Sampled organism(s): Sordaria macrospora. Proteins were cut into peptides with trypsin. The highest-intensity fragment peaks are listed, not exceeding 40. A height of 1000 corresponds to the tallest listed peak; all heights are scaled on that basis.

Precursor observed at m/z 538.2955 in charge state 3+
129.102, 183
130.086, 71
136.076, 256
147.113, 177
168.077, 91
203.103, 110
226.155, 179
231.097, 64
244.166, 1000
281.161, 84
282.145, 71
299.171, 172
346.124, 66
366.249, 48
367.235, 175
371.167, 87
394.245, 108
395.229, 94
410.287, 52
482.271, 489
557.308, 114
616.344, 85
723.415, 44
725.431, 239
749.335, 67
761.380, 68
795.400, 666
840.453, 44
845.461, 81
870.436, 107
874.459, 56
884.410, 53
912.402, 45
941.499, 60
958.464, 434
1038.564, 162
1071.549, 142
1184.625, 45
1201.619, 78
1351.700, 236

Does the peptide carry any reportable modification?
No modification to report.

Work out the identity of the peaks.
147.113 = y(1) +K, 244.166 = y(2) +P, 725.431 = y(6), 840.453 = y(7) +D, 941.499 = y(8) +T, 1038.564 = y(9) +P, 1201.619 = y(10) +Y, 299.171 = b(3) +QGL, 129.102 = y(1)-H2O, 130.086 = y(1)-NH3, 226.155 = y(2)-H2O, 168.077 = b(2)-H2O, 281.161 = b(3)-H2O, 282.145 = b(3)-NH3, 394.245 = b(4)-H2O, 395.229 = b(4)-NH3, 557.308 = b(5)-H2O, 870.436 = b(8)-H2O, 1351.700 = b(12)-H2O, 482.271 = int. DPLR, 136.076 = Imm-Y

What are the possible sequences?
QGLIYPTDPLRDPK
Assignment confidence: 0.99
Other possibilities: none found

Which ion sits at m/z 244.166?
Identity of m/z 244.166: y(2) - the last 2 residues (PK), charge 1+.

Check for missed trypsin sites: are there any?
Number missed: 1, directly after R11.